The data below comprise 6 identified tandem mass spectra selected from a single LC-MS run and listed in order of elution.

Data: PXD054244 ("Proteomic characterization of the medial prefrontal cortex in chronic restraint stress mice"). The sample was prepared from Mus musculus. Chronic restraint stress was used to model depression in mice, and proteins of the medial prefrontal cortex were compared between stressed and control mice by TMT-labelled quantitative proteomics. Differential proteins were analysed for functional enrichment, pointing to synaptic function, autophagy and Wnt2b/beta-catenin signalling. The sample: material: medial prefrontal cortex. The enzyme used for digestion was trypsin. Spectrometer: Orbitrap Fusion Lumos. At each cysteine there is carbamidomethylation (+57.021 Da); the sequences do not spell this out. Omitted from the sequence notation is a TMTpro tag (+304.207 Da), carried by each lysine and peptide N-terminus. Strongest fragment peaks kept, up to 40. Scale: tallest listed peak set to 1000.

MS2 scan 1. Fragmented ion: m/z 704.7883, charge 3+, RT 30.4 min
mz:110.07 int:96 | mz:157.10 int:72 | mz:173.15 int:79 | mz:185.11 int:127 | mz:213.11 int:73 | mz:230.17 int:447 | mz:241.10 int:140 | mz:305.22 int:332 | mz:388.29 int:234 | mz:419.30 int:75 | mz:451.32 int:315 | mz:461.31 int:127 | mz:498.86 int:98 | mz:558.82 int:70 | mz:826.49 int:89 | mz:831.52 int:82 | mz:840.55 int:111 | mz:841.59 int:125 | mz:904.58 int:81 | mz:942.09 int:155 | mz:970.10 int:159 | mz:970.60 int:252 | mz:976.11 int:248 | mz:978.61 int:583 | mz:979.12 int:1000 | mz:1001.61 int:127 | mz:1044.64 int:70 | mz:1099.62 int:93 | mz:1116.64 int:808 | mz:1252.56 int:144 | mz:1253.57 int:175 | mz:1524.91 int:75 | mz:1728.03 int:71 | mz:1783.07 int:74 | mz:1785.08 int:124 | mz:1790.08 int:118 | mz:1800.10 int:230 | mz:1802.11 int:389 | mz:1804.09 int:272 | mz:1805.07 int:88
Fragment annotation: {"y1": 451.32, "y3++": 498.86, "b1": 461.31, "b6": 1001.61, "b7": 1116.64, "b7++": 558.82, "b9++": 831.52, "b7-NH3": 1099.62, "intact tag": 305.22}
ID: RVQLAEDLKK [90%]
Molecular formula: C76[13C]21H169N19[15N]6O25
Precursor mass error: +8.6 ppm
Stretches of unproven order: V2-E6, L8-K9

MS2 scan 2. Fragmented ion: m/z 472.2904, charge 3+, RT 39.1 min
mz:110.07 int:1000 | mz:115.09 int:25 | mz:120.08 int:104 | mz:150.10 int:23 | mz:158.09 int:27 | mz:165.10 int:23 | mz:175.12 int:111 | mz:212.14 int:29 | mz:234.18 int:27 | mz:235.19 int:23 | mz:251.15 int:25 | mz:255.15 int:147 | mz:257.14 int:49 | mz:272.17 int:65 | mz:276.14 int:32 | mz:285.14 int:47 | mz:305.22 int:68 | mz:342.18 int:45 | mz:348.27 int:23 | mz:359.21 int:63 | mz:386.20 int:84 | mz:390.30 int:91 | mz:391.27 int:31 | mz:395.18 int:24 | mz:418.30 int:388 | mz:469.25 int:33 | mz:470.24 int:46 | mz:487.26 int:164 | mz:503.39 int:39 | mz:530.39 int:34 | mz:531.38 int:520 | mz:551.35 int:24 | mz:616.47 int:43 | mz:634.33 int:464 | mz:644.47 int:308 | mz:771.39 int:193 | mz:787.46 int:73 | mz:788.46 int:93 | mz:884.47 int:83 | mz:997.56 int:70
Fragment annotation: {"y1": 175.12, "y2": 272.17, "y3": 359.21, "y4": 487.26, "y5": 634.33, "y6": 771.39, "y6++": 386.20, "y7": 884.47, "y8": 997.56, "b1": 418.30, "b2": 531.38, "b3": 644.47, "b4++": 391.27, "y1-NH3": 158.09, "y2-NH3": 255.15, "y3-NH3": 342.18, "y4-H2O": 469.25, "y4-NH3": 470.24, "a1": 390.30, "a2": 503.39, "a3": 616.47, "internal-LH": 251.15, "internal-HF-CO": 257.14, "internal-FQ": 276.14, "internal-HF": 285.14, "Imm-H": 110.07, "Imm-F": 120.08, "intact tag": 305.22}
ID: LLLHFQSPR [99%]
Molecular formula: C60[13C]7H108N16[15N]2O15
Precursor mass error: +5.4 ppm
Stretches of unproven order: none

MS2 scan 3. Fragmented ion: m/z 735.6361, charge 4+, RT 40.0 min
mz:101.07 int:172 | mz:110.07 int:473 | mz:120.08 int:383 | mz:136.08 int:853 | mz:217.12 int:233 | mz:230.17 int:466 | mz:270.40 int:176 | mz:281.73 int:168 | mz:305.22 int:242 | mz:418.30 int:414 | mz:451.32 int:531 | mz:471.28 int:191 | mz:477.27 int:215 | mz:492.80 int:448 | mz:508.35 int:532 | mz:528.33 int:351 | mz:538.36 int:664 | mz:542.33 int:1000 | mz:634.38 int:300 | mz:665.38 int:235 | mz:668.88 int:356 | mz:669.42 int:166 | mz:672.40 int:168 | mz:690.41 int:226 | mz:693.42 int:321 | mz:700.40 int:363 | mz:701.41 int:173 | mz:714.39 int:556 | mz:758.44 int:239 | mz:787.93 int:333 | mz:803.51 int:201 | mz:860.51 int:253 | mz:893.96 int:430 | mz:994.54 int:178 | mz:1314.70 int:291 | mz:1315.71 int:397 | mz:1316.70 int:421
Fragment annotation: {"y1": 451.32, "y2": 538.36, "y3": 701.41, "y4": 758.44, "b3++": 492.80, "b4++": 542.33, "b6++": 634.38, "b7++": 714.39, "b8++": 787.93, "b10-H2O++": 893.96, "Imm-F": 120.08, "Imm-Y": 136.08, "intact tag": 305.22}
ID: KSCVPSCFETVYDGYSK [99%]
Molecular formula: C112[13C]21H206N24[15N]6O39S2
Precursor mass error: +4.3 ppm
Stretches of unproven order: K1-C3, P5-S6, E9-D13

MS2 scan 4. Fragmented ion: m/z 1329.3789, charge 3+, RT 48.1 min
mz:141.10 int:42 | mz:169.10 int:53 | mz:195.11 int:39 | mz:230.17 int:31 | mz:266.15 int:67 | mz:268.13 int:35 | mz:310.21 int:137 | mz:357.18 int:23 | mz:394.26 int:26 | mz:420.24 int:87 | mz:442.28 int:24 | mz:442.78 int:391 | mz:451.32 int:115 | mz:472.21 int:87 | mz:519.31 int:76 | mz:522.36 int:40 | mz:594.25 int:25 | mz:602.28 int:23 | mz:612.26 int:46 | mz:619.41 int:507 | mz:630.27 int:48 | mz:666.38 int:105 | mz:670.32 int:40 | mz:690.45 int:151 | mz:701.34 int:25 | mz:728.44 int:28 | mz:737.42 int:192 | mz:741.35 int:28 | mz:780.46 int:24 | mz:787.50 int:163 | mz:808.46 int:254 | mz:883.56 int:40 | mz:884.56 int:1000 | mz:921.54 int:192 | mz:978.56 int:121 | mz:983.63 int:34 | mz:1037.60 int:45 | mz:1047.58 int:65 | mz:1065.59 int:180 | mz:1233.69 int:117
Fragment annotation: {"y1": 451.32, "y2": 522.36, "y3": 619.41, "y3++": 310.21, "y4": 690.45, "y5": 787.50, "y5++": 394.26, "y6": 884.56, "y6++": 442.78, "y7": 983.63, "b1": 420.24, "b2": 519.31, "b3": 666.38, "b4": 737.42, "b5": 808.46, "b6": 921.54, "b7": 978.56, "b8": 1065.59, "b10": 1233.69, "b8-H2O": 1047.58, "a5": 780.46, "a8": 1037.60, "internal-PA-CO": 141.10, "internal-PA": 169.10, "internal-PP": 195.11, "internal-PAP": 266.15, "internal-APST": 357.18, "internal-PSTAD": 472.21}
ID: DVFAALGSPAPATGASGQASELAPSTADSAVPPAPAK [90%]
Molecular formula: C163[13C]14H283N41[15N]4O58
Precursor mass error: +5.5 ppm
Stretches of unproven order: P9-A10, P11-A30

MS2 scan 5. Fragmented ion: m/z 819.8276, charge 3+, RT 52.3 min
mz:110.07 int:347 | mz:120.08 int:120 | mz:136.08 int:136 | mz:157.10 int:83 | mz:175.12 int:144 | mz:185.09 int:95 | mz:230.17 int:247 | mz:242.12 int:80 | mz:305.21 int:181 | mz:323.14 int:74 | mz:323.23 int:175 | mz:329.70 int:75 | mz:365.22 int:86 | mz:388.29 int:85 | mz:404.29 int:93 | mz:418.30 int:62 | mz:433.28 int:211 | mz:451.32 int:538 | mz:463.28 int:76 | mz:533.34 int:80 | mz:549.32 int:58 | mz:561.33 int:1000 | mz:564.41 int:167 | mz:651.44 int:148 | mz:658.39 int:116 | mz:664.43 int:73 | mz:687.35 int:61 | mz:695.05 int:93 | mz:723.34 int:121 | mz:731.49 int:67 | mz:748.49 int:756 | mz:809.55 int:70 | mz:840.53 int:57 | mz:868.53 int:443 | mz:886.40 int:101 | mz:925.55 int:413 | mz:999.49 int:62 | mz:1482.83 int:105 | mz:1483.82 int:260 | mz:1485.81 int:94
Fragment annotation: {"y1": 451.32, "y2": 564.41, "y3": 651.44, "y4": 748.49, "b1": 433.28, "b2": 561.33, "b3": 658.39, "b5": 868.53, "b6": 925.55, "a2": 533.34, "a5": 840.53, "internal-PS-CO": 157.10, "internal-PS": 185.09, "internal-GPS": 242.12, "internal-PPLG": 365.22, "intact tag": 305.21}
ID: QQPPLGPSSSLLSLPSLK [99%]
Molecular formula: C99[13C]14H191N23[15N]4O32
Precursor mass error: +4.5 ppm
Stretches of unproven order: P4-L5, P7-L14

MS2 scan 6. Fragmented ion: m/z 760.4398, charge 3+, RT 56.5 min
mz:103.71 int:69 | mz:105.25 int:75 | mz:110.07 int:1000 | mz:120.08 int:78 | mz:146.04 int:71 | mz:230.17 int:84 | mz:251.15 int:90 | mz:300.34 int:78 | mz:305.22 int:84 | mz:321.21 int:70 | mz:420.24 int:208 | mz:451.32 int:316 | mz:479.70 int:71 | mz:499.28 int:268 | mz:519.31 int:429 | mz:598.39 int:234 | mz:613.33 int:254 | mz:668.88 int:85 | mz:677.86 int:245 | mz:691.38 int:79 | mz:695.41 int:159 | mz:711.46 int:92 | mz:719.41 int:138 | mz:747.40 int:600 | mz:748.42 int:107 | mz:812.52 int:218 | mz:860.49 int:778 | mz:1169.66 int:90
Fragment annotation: {"y1": 451.32, "y2": 598.39, "y3": 711.46, "y4": 812.52, "y7": 1169.66, "b1": 420.24, "b2": 519.31, "b4": 747.40, "b5": 860.49, "b6++": 499.28, "b8++": 613.33, "b9++": 677.86, "a4": 719.41, "internal-LH": 251.15, "Imm-H": 110.07, "Imm-F": 120.08, "intact tag": 305.22}
ID: DVPMLHLDEITLFK [99%]
Molecular formula: C93[13C]14H173N19[15N]4O28S
Precursor mass error: +3.7 ppm
Stretches of unproven order: P3-M4